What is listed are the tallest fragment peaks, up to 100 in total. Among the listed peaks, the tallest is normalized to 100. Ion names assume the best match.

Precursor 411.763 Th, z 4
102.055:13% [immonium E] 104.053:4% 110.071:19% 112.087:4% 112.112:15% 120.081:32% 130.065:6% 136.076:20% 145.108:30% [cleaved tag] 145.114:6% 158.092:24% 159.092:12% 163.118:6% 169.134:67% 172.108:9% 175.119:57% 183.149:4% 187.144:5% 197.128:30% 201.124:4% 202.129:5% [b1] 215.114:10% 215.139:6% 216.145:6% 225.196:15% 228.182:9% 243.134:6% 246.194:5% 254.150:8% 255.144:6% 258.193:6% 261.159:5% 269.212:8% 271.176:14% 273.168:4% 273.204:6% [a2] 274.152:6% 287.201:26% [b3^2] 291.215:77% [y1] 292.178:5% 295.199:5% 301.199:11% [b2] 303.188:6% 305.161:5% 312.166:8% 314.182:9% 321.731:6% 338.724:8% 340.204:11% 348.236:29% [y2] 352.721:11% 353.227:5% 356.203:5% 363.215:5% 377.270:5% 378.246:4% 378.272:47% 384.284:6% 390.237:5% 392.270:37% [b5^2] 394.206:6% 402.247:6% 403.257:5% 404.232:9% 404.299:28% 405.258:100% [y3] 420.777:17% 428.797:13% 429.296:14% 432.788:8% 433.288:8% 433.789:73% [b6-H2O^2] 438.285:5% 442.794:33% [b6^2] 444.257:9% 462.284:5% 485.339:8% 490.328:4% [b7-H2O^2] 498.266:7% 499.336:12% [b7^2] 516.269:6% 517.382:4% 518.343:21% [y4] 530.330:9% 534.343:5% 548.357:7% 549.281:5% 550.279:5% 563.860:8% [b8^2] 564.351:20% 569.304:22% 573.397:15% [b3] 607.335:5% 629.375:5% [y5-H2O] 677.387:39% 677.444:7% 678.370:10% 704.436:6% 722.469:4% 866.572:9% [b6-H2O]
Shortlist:
1. (+144.10)-GVK(+144.10)PITLELGGK(+144.10)	highly likely, 90%
Modified residues: an iTRAQ 4-plex tag on the N-terminus, an iTRAQ 4-plex tag on K3 and an iTRAQ 4-plex tag on K12
Chemical formula: C67[13C]9H134N17[15N]3O19
Theoretical neutral mass: 1643.0347 Da
Share of listed intensity explained: 36%
Bond coverage: 10 of 11
Protein match: 4-trimethylaminobutyraldehyde dehydrogenase (Aldh9a1, Q9JLJ2)
Precursor neutral mass: 1643.023 Da
Order not fixed by the main ion series: P4-I5

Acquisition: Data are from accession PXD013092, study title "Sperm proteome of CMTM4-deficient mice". Organism: Mus musculus. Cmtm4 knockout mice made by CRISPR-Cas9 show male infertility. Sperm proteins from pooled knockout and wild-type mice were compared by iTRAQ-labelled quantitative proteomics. Conditions of this sample: material: sperm; itraq mix: Cmtm4 knockout and wild type. Protease used: trypsin. Acquisition was done on Q Exactive.